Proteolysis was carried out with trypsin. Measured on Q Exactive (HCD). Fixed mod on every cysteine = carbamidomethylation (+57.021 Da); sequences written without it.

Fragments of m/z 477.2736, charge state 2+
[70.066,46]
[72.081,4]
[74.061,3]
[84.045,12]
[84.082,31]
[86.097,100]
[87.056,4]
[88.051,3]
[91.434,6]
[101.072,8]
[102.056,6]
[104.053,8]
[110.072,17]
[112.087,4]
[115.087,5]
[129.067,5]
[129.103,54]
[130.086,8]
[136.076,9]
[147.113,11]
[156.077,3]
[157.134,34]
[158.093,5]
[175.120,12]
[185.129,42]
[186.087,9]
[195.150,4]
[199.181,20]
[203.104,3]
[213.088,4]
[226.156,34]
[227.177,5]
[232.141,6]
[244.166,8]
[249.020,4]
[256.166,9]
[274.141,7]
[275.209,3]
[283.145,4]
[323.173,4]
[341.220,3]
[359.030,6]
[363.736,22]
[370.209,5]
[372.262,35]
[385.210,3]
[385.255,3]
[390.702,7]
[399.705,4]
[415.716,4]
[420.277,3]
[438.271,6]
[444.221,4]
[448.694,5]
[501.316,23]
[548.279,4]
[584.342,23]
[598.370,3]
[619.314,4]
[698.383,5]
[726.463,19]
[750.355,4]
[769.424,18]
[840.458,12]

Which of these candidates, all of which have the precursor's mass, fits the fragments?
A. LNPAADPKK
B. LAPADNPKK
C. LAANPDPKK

It's C: LAANPDPKK. Matching the b and y ions to the spectrum gives 4 for A, 7 for B and 10 for C.

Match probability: 99%
Fragment assignments:
imm(L/I) 86.097
y1-H2O 129.103
imm(P) 70.066
b2 185.129
y3 372.262
a2 157.134
internal-PK 226.156
imm(K-NH3) 84.082
y5 584.342
y7 769.424
y8 840.458
y1 147.113
b3 256.166
internal-AN 186.087
y1-NH3 130.086
y6 698.383
internal-AN-CO 158.093
b4 370.209
internal-PD 213.088
imm(N) 87.056
y2 275.209